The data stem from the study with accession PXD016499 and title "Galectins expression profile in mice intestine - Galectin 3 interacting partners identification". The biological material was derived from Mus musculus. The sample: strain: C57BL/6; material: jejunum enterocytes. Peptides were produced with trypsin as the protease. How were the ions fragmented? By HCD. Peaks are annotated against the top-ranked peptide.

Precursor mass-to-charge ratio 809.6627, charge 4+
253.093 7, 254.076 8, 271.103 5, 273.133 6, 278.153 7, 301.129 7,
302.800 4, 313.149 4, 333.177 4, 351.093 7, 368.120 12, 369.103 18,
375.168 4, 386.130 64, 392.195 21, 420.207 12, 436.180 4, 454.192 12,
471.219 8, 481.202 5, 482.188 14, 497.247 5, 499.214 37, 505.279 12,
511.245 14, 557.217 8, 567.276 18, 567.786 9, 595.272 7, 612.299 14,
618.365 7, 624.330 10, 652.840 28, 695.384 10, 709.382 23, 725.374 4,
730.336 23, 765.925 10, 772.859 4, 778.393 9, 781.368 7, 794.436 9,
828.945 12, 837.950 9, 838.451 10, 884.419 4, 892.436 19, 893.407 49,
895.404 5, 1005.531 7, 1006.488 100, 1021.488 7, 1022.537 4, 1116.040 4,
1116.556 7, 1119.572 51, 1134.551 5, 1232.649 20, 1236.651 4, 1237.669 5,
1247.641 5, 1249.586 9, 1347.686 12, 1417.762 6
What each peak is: 278.153 is y2 +MK, 392.195 is y3 +N, 505.279 is y4 +I, 618.365 is y5 +I, 778.393 is y6 +C[Carbamidomethyl], 892.436 is y7 +N, 1005.531 is y8 +L, 1249.586 is y10 +ED, 781.368 is y13²⁺ +PSQ, 301.129 is b2 +HY, 884.419 is b7, 1021.488 is b8 +H, 511.245 is b8²⁺, 567.786 is b9²⁺ +I, 1247.641 is b10 +L, 624.330 is b10²⁺, 652.840 is b11²⁺ +G, 1417.762 is b12 +I, 709.382 is b12²⁺, 765.925 is b13²⁺ +L, 794.436 is b14²⁺ +G, 837.950 is b15²⁺ +S, 375.168 is y3-NH3, 772.859 is y13-NH3²⁺, 1116.556 is b9-H2O, 828.945 is b15-H2O²⁺, 273.133 is a2, 313.149 is int PSQ, 471.219 is int DQLN, 557.217 is int PSQED, 838.451 is b15²⁺ 13C
Top hit: HYLDQLNHILGILGSPSQEDLNC[Carbamidomethyl]IINMK, 0.99
Mods: carbamidomethylation on C23 | Precursor mass error: +1.6 ppm | Intensity explained: 35% | Bond coverage: 18 of 27 | Neutral mass: 3234.622 Da | Order taken from the database: H1-Y2, L3-N7, P16-Q18, E19-D20, M27-K28